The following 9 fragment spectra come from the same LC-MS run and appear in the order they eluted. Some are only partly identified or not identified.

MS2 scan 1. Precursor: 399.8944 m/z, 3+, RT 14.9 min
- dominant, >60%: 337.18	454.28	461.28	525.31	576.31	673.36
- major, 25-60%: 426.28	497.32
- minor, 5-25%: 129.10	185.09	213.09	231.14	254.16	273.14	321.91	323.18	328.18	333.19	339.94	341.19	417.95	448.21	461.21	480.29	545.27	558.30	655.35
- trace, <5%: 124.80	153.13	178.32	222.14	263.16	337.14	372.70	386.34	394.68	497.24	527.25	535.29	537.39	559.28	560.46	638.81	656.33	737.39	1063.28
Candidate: RPSLAPDGTRK
Certainty: very high, 99%
Chemical formula: C50H88N18O16; Calculated monoisotopic mass: 1196.6626 Da; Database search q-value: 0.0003
Identified fragments:
  461.28 y4
  231.14 y4^2
  576.31 y5
  673.36 y6
  337.18 y6^2
  372.70 y7^2
  254.16 b2
  341.19 b3
  454.28 b4
  525.31 b5
  263.16 b5^2
  737.39 b7
  129.10 y1-H2O
  222.14 y4-H2O^2
  558.30 y5-H2O
  559.28 y5-NH3
  655.35 y6-H2O
  656.33 y6-NH3
  328.18 y6-H2O^2
  323.18 b3-H2O
  426.28 a4
  497.32 a5
  185.09 internal PS
  213.09 internal PD
  527.25 internal PDGTR

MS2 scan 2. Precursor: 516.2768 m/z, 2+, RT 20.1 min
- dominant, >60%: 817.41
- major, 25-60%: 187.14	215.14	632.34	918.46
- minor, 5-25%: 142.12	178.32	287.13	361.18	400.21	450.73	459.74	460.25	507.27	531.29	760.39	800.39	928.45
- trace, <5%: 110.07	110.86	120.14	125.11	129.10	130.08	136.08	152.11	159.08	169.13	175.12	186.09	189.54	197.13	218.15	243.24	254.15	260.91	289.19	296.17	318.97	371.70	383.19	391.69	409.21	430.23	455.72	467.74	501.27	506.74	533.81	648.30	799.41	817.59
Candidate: LTGQTAVGER
Certainty: very high, 99%
Chemical formula: C42H74N14O16; Calculated monoisotopic mass: 1030.5407 Da; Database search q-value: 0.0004
Identified fragments:
  175.12 y1
  361.18 y3
  460.25 y4
  531.29 y5
  632.34 y6
  760.39 y7
  817.41 y8
  409.21 y8^2
  918.46 y9
  459.74 y9^2
  215.14 b2
  501.27 b5
  287.13 y2-NH3
  371.70 y7-H2O^2
  799.41 y8-H2O
  800.39 y8-NH3
  400.21 y8-H2O^2
  450.73 y9-H2O^2
  197.13 b2-H2O
  254.15 b3-H2O
  383.19 b4-NH3
  187.14 a2
  507.27 p-H2O^2
  159.08 internal TG
  186.09 internal GQ

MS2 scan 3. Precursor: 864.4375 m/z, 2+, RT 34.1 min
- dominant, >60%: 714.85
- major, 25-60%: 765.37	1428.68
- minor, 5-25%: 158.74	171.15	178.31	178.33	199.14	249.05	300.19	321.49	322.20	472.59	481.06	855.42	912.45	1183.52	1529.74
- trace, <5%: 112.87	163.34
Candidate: VVTPGSFQSHDGQAAVK
Certainty: low, 60%
Identified fragments:
  912.45 y9
  1428.68 y14
  714.85 y14^2
  1529.74 y15
  765.37 y15^2
  199.14 b2
  300.19 b3
  171.15 a2
  855.42 p-H2O^2

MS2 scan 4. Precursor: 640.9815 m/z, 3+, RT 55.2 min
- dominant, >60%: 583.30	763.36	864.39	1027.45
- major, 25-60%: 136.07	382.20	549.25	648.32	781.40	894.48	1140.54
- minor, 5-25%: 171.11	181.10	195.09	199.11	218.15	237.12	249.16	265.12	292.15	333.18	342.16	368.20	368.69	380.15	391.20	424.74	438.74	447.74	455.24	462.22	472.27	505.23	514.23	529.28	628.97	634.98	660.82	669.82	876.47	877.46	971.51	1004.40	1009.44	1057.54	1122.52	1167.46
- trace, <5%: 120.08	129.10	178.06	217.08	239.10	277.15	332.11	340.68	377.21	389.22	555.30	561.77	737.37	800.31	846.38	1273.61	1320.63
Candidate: GHFIQPTIYTDVSEDAK
Certainty: very high, 99%
Chemical formula: C86H129N21O29; Calculated monoisotopic mass: 1919.9265 Da; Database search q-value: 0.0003
Identified fragments:
  218.15 y2
  333.18 y3
  462.22 y4
  549.25 y5
  648.32 y6
  864.39 y8
  1027.45 y9
  514.23 y9^2
  1140.54 y10
  669.82 y12^2
  195.09 b2
  342.16 b3
  455.24 b4
  583.30 b5
  292.15 b5^2
  340.68 b6^2
  781.40 b7
  391.20 b7^2
  894.48 b8
  447.74 b8^2
  1057.54 b9
  529.28 b9^2
  1273.61 b11
  129.10 y1-H2O
  846.38 y8-H2O
  1009.44 y9-H2O
  505.23 y9-H2O^2
  1122.52 y10-H2O
  561.77 y10-H2O^2
  1320.63 y12-H2O
  660.82 y12-H2O^2
  382.20 b7-H2O^2
  876.47 b8-H2O
  877.46 b8-NH3
  438.74 b8-H2O^2
  555.30 a5
  634.98 p-H2O^3
  171.11 internal PT-CO
  181.10 internal PT-H2O
  199.11 internal PT
  217.08 internal TD
  237.12 internal YT-CO
  249.16 internal IY-CO
  265.12 internal YT
  277.15 internal IY
  332.11 internal SED
  380.15 internal YTD
  389.22 internal FIQ
  120.08 immonium F
  136.07 immonium Y

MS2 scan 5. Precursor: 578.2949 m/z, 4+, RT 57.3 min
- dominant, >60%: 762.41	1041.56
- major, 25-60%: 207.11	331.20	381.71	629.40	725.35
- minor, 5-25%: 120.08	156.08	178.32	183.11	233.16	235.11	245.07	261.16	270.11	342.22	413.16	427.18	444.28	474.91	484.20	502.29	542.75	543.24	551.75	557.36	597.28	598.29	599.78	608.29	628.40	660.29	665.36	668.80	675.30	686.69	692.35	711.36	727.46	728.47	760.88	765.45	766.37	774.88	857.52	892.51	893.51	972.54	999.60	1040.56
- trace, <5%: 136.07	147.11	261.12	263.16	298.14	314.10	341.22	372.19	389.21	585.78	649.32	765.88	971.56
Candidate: SFQTNQQHIHDLVPYLQGGK
Certainty: high, 90%
Chemical formula: C103H156N30O31; Calculated monoisotopic mass: 2309.1553 Da; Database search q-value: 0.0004
Identified fragments:
  147.11 y1
  261.16 y3
  389.21 y4
  502.29 y5
  665.36 y6
  762.41 y7
  381.71 y7^2
  235.11 b2
  668.80 b11^2
  725.35 b12^2
  774.88 b13^2
  372.19 y4-NH3
  660.29 b11-NH3^2
  765.88 b13-H2O^2
  766.37 b13-NH3^2
  207.11 a2
  120.08 immonium F
  136.07 immonium Y

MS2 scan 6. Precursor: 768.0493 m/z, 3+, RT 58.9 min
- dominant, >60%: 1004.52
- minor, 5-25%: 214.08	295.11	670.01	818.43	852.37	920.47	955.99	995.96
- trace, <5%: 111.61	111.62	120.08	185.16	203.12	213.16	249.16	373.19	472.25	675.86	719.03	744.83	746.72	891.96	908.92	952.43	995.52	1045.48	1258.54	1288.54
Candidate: FM(+15.99)PAGFVGEIQQPGRENVPGR
Certainty: high, 90%
Chemical formula: C101H156N30O30S; Calculated monoisotopic mass: 2301.1324 Da; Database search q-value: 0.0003; From protein: BY PROTMAP: gi|472587995|gb|EMS25491.1| mitochondrial ribosomal small-subunit protein Mrp51 [Rhodosporidium toruloides NP11] gi|647401502|emb|CDR47792.1| RHTO0S15e01926g1_1 [Rhodosporidium toruloides] (FGENESH: predicted gene_7.453, A0A0K3CHU2)
Identified fragments:
  675.86 y12^2
  818.43 y15^2
  891.96 y16^2
  920.47 y17^2
  955.99 y18^2
  1004.52 y19^2
  670.01 y19^3
  719.03 y20^3
  295.11 b2
  995.52 y19-H2O^2
  746.72 p-CH4SO^3
  373.19 internal PAGF
  472.25 internal PAGFV
  120.08 immonium F

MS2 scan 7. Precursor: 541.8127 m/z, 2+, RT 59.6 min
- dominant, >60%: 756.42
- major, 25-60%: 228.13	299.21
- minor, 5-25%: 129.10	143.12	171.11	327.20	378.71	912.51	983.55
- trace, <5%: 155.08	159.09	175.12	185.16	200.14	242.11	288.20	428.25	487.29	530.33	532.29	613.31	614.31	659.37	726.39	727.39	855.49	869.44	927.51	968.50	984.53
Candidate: VAGVPELEIR
Certainty: very high, 99%
Chemical formula: C48H83N13O15; Calculated monoisotopic mass: 1081.6132 Da; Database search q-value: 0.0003
Identified fragments:
  175.12 y1
  288.20 y2
  530.33 y4
  659.37 y5
  756.42 y6
  378.71 y6^2
  855.49 y7
  428.25 y7^2
  912.51 y8
  983.55 y9
  171.11 b2
  228.13 b3
  327.20 b4
  143.12 a2
  200.14 a3
  299.21 a4

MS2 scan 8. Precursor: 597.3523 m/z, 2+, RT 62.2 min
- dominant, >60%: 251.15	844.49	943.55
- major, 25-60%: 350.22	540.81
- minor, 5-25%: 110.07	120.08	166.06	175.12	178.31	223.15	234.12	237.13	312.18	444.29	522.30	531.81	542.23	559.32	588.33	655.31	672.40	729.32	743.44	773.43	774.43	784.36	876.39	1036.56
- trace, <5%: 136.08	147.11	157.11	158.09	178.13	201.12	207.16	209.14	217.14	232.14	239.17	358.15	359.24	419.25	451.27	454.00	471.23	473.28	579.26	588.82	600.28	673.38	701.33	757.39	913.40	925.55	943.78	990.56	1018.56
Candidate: LHVTALDVLGR
Certainty: very high, 99%
Chemical formula: C53H92N16O15; Calculated monoisotopic mass: 1192.6928 Da; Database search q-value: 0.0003
Identified fragments:
  175.12 y1
  232.14 y2
  444.29 y4
  559.32 y5
  672.40 y6
  743.44 y7
  844.49 y8
  943.55 y9
  540.81 y10^2
  251.15 b2
  350.22 b3
  451.27 b4
  522.30 b5
  157.11 y1-H2O
  158.09 y1-NH3
  925.55 y9-H2O
  531.81 y10-H2O^2
  223.15 a2
  201.12 internal VT
  209.14 internal HV-CO
  237.13 internal HV
  110.07 immonium H

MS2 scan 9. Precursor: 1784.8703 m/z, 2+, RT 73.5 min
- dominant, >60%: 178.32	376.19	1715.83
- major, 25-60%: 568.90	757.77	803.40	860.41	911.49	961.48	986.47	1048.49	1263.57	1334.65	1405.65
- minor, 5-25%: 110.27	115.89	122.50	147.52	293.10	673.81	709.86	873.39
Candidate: NMQQSAVNLGLGALSNPASPNVAAGSASTGPSSGVGGSR
Certainty: high, 90%
Chemical formula: C145H242N48O55S; Calculated monoisotopic mass: 3567.7336 Da; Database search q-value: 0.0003
Identified fragments:
  376.19 y4
  803.40 y9
  860.41 y10
  961.48 y11
  1048.49 y12
  1263.57 y15
  1334.65 y16
  1405.65 y17
  1715.83 y20
  873.39 b8
  986.47 b9

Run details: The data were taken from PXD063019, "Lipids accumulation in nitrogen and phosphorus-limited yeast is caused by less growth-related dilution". Organisms in this study: Yarrowia lipolytica and Rhodotorula toruloides. The sample: strain: IFO0880; material: cells; method: label-free data-dependent acquisition, Orbitrap Fusion Lumos. The peptides come from proteins digested with trypsin. Ions fragmented via HCD.